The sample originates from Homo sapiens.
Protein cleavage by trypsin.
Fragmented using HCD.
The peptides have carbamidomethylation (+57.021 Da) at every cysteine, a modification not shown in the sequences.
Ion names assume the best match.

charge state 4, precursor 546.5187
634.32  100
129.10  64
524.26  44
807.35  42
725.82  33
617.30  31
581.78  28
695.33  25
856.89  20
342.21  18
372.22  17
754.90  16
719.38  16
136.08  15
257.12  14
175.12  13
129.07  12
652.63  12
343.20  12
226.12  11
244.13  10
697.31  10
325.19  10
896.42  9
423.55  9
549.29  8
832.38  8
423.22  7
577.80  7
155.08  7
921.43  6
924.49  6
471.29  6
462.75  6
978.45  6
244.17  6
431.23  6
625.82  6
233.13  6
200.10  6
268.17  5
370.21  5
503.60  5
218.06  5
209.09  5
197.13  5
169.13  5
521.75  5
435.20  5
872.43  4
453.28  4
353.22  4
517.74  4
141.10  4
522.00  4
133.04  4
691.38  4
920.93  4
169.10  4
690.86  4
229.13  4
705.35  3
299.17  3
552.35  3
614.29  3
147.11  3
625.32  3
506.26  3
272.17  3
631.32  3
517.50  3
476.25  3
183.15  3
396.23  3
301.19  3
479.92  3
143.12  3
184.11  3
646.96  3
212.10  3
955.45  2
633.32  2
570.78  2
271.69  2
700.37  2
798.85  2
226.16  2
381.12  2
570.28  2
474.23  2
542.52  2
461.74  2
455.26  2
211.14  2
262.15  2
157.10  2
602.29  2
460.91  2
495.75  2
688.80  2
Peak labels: 175.12 y(1) +R | 476.25 y(4) +ATE | 705.35 y(6) +TQ | 431.23 y(7)++ +R | 495.75 y(8)++ +E | 524.26 y(9)++ +G | 581.78 y(10)++ +D | 617.30 y(11)++ +A | 697.31 y(12)++ +C | 725.82 y(13)++ +G | 807.35 y(14)++ +Y | 856.89 y(15)++ +V | 920.93 y(16)++ +K | 614.29 y(16)+++ | 978.45 y(17)++ +D | 652.63 y(17)+++ | 695.33 y(18)+++ +K | 521.75 y(18)++++ | 343.20 b(3) +VKD | 471.29 b(4) +K | 688.80 y(12)-NH3++ | 211.14 b(2)-NH3 | 325.19 b(3)-H2O | 453.28 b(4)-H2O | 552.35 b(5)-H2O | 372.22 internal-KDK | 381.12 internal-YGC | 506.26 internal-DKVY | 133.04 immonium C(cam) | 136.08 immonium Y | 522.00 y(18)++++ iso1 | 921.43 y(16)++ iso1
Suggested sequence: VKDKVYGCADGERTQATER (prob. 99%)
Matched intensity: 43%
Precursor neutral mass: 2182.046 Da
Order taken from the database: T14-Q15, A16-E18